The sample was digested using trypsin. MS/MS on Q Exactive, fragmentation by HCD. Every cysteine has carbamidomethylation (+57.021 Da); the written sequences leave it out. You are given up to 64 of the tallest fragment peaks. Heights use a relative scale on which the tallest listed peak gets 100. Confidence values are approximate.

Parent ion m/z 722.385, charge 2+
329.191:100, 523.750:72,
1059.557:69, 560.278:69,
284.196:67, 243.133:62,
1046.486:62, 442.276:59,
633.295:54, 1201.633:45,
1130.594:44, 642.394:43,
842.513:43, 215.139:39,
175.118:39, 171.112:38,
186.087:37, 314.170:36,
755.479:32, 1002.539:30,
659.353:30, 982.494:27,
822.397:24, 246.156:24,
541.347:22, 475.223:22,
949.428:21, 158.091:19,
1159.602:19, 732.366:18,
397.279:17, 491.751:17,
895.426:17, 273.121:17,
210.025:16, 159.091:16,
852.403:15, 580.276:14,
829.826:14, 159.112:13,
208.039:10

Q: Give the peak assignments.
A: 158.091 y1-NH3 | 175.118 y1 | 215.139 a2 | 243.133 b2 | 314.170 b3 | 329.191 y3 | 442.276 y4 | 541.347 y5 | 642.394 y6 | 755.479 y7 | 842.513 y8 | 1002.539 y9 | 1059.557 y10 | 1130.594 y11 | 1201.633 y12

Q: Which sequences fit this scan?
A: LEAAGCSLTVLPGR
Probability correct: 99%

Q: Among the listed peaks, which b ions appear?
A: b2 and b3.

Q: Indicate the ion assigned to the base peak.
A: Ion: y3. m/z: 329.191. Corresponds to the last 3 residues (PGR), charge 1+.